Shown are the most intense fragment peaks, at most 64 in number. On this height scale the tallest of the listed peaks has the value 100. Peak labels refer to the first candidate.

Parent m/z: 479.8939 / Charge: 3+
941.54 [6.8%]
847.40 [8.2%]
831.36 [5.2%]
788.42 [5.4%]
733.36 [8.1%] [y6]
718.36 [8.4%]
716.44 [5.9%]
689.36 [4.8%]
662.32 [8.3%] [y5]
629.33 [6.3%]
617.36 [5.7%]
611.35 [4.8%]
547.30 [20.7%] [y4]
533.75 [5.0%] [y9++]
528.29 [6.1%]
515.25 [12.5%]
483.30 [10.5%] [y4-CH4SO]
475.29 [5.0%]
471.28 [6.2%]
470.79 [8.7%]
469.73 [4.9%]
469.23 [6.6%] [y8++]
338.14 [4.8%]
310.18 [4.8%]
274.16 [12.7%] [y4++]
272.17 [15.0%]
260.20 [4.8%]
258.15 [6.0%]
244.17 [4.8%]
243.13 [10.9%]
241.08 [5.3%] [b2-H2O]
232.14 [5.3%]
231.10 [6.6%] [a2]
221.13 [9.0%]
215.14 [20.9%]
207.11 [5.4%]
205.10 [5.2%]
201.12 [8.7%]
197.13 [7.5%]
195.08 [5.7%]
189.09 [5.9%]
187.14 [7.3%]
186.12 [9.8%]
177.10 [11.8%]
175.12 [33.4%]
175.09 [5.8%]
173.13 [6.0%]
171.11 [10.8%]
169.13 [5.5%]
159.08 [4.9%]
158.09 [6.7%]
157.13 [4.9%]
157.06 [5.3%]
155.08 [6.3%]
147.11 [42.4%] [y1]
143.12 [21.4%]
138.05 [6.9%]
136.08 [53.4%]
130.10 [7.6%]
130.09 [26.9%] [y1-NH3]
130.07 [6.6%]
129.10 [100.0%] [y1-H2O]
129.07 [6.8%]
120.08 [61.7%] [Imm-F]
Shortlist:
1. EELEGFADPM[Oxidation]RK	99%
Modified residues: oxidation on M10
Precursor mass error: -0.5 ppm
Cleavages seen: 6 of 11
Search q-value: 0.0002
Neutral mass: 1436.660 Da

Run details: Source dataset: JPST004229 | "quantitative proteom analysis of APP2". Material from Arabidopsis thaliana was analysed. The digest was prepared with trypsin. The mass spectrometer used was Orbitrap Exploris 480, with HCD as the fragmentation method.